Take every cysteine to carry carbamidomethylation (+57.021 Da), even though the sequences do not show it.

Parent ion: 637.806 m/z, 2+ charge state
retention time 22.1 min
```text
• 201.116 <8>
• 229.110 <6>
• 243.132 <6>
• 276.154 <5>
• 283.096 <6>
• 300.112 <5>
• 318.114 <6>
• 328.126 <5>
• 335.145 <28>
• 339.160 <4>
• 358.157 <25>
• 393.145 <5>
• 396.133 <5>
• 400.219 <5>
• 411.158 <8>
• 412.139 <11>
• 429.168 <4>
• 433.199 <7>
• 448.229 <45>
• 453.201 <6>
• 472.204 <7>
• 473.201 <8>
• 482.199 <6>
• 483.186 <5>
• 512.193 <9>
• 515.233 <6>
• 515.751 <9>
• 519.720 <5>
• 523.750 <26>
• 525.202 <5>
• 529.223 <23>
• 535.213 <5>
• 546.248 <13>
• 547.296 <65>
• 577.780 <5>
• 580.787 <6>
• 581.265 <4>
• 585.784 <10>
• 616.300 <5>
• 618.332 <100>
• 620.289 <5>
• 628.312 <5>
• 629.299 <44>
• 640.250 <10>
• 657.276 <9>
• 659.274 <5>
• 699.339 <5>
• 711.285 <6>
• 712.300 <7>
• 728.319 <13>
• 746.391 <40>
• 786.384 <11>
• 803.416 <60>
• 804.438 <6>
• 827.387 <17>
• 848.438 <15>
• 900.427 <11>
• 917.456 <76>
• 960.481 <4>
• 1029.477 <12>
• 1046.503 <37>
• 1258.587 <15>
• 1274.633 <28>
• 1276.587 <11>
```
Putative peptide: DIENGQAVLCR, leaning, 70% or DIENGQAVICR, doubtful, 25%
I/L variants: identical fragment masses.
Neutral mass: 1273.597 Da
Peak annotations, assuming the first:
335.145	y2
448.229	y3
547.296	y4
618.332	y5
746.391	y6
803.416	y7
917.456	y8
1046.503	y9
523.750	y9++
358.157	b3
472.204	b4
529.223	b5
657.276	b6
728.319	b7
827.387	b8
786.384	y7-NH3
900.427	y8-NH3
1029.477	y9-NH3
515.233	y9-NH3++
512.193	b5-NH3
640.250	b6-NH3
711.285	b7-NH3
629.299	parent-NH3++
243.132	internal-IE
429.168	internal-ENGQ

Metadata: The proteins underwent trypsin digestion.